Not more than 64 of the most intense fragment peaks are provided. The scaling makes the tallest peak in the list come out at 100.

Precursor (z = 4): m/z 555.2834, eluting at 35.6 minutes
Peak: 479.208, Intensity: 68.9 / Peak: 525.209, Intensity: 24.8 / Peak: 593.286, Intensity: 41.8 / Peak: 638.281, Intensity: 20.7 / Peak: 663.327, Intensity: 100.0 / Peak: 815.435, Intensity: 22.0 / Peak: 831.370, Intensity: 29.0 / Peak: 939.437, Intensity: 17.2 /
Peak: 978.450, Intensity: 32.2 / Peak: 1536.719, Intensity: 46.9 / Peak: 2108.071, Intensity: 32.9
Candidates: unassigned

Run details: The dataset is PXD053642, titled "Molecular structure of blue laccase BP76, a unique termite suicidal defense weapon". Organism(s): Neocapritermes taracua. Experimental condition: material: purified blue laccase BP76 protein; extract: LysC and trypsin digest. Digestion was done with trypsin. The experiment used timsTOF SCP as its mass spectrometer.